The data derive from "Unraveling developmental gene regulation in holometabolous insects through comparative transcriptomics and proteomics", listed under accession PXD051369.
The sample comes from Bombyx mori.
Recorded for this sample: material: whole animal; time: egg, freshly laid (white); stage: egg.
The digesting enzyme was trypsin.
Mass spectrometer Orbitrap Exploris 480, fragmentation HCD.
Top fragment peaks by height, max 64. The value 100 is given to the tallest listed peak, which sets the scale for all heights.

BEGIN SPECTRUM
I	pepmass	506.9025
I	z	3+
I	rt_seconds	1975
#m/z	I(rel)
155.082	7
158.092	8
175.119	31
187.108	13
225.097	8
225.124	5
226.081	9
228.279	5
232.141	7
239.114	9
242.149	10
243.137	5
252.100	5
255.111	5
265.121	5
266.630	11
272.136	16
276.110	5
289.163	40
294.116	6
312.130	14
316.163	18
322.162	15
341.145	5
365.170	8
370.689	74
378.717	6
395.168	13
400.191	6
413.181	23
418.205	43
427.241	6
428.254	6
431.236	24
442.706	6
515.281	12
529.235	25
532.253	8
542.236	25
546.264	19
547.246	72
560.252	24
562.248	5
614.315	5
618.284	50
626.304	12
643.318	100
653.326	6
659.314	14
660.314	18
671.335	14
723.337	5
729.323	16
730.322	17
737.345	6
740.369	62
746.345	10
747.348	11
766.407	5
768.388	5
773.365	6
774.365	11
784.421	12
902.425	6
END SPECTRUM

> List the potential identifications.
{"SSHTFVNQAEENR": 0.99}

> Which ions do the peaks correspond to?
| m/z | ion |
|---|---|
| 547.246 | y4 |
| 618.284 | y5 |
| 418.205 | y3 |
| 289.163 | y2 |
| 175.119 | y1 |
| 542.236 | b5-H2O |
| 529.235 | y4-H2O |
| 560.252 | b5 |
| 413.181 | b4 |
| 729.323 | y6-NH3 |
| 272.136 | y2-NH3 |
| 312.130 | b3 |
| 659.314 | b6 |
| 395.168 | b4-H2O |
| 746.345 | y6 |
| 239.114 | internal HT |
| 532.253 | a5 |
| 158.092 | y1-NH3 |
| 225.097 | internal SH |
| 442.706 | b8-NH3^2 |
| 773.365 | b7 |
| 294.116 | b3-H2O |
| 400.191 | y3-H2O |
| 265.121 | y4-H2O^2 |

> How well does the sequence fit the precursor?
m/z calculated: 506.9026. Resulting error: -0.1 ppm.

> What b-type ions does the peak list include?
b3, b4, b5, b6 and b7.

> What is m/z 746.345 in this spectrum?
The ion y6 gives the peak at m/z 746.345; it corresponds to the last 6 residues (QAEENR), charge 1+.